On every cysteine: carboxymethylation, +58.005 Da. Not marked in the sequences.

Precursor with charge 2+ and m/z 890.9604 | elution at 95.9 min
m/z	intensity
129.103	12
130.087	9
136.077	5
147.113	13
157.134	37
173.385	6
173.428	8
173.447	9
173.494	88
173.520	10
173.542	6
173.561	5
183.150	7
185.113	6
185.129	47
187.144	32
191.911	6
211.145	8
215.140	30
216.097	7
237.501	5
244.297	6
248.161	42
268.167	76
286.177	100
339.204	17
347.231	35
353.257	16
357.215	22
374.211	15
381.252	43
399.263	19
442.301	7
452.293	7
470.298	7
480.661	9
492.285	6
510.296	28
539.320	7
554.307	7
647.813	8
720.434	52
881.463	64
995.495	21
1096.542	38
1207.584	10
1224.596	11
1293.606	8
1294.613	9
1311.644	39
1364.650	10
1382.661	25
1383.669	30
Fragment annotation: 147.113 -> y1 +K | 248.161 -> y2 +T | 347.231 -> y3 +V | 510.296 -> y4 +Y | 720.434 -> y6 +PL | 995.495 -> y8 +NC | 1096.542 -> y9 +T | 1224.596 -> y10 +Q | 1311.644 -> y11 +S | 1382.661 -> y12 +A | 185.129 -> b2 +AI | 286.177 -> b3 +T | 399.263 -> b4 +I | 470.298 -> b5 +A | 129.103 -> y1-H2O | 130.087 -> y1-NH3 | 492.285 -> y4-H2O | 1207.584 -> y10-NH3 | 1293.606 -> y11-H2O | 1294.613 -> y11-NH3 | 647.813 -> y11-NH3++ | 1364.650 -> y12-H2O | 268.167 -> b3-H2O | 381.252 -> b4-H2O | 452.293 -> b5-H2O | 539.320 -> b6-H2O | 157.134 -> a2 | 442.301 -> a5 | 183.150 -> int PL-CO | 187.144 -> int IT-CO | 211.145 -> int PL | 215.140 -> int IT | 216.097 -> int SQ | 374.211 -> int PLY | 136.077 -> imm Y | 1383.669 -> y12 isotope
Top candidate: AITIASQTNCPLYVTK [0.99]
Modified residues: only the fixed ones
Elemental formula: C78H129N19O26S
Monoisotopic mass: 1779.9077 Da
Matched intensity: 75%
Bond coverage: 12 of 15
Protein: Dihydropyrimidinase-related protein 3 (DPYSL3, Q14195)
Location: 239-254
Observed mass: 1779.906 Da

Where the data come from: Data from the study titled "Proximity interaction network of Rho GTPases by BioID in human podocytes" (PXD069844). This sample is of Homo sapiens origin. Experimental condition: material: immortalized podocytes, streptavidin pulldown; treatment: BioID bait Cdc42; genotype: wild type. Digestion enzyme: trypsin. Run on Orbitrap Fusion.